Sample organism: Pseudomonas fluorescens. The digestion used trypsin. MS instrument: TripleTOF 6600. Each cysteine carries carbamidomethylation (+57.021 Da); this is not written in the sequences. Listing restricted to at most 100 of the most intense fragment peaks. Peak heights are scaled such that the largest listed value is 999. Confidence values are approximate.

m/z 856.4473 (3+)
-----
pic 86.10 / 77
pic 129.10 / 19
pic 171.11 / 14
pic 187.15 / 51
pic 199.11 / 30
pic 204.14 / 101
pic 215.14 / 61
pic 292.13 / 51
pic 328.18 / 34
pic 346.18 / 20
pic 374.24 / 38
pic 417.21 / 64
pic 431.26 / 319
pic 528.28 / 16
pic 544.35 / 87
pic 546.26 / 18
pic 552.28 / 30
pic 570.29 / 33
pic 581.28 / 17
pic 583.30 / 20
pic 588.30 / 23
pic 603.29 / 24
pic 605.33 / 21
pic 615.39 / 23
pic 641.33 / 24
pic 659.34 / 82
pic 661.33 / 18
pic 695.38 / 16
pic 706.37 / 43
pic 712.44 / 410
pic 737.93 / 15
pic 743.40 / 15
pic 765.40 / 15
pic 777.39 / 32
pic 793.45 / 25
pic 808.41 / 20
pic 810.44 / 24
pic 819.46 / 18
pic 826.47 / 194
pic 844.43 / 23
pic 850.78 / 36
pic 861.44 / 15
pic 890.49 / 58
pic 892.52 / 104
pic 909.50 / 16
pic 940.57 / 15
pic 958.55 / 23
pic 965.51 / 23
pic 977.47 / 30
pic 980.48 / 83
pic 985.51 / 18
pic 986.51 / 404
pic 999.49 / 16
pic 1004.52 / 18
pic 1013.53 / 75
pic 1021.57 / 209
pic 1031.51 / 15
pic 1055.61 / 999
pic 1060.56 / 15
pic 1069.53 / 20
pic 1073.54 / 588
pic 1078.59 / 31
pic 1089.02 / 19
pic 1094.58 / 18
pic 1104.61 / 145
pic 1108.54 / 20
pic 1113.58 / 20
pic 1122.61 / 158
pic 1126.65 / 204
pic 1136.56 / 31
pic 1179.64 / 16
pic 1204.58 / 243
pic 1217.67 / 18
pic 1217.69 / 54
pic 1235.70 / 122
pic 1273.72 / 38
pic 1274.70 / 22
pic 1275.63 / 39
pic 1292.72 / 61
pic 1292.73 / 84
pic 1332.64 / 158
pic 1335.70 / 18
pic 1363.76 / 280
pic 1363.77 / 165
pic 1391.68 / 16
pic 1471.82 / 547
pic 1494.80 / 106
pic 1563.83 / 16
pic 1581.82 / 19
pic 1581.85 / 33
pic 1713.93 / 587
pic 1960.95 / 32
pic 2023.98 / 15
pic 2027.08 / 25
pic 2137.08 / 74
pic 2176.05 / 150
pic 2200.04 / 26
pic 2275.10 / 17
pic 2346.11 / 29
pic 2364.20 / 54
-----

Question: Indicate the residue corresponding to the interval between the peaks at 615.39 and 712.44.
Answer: The step is 97.05; proline (P) has residue mass 97.05 and matches it.

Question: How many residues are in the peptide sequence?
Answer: 25 residues.

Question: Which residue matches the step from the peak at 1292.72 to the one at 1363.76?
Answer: The distance between the peaks is 71.04, which fits the residue mass of alanine (A), 71.04.

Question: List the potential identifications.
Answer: TLLLTHNVETLGAMSCNPAIGGIGK [very high]

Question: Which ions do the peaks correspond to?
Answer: 1073.54 (y11), 712.44 (y8), 986.51 (y10), 431.26 (y5), 1363.76 (b13), 1204.58 (y12), 1021.57 (b9), 826.47 (y9), 1332.64 (y14), 1122.61 (b10), 2176.05 (b21-H2O), 1104.61 (b10-H2O), 1235.70 (b11), 1494.80 (b14), 892.52 (b8), 204.14 (y2), 544.35 (y6), 86.10 (Imm-L/I), 2137.08 (b20), 215.14 (b2), 1292.72 (b12), 2364.20 (b23), 1217.69 (b11-H2O), 187.15 (a2), 1275.63 (y13), 374.24 (y4), 850.78 (parent-NH3^3), 793.45 (b7), 615.39 (y7), 1274.70 (b12-H2O), 1581.82 (b15), 1089.02 (b21-NH3^2), 129.10 (y1-H2O), 1004.52 (b9-NH3), 1563.83 (b15-H2O), 2023.98 (b19), 171.11 (int(LG))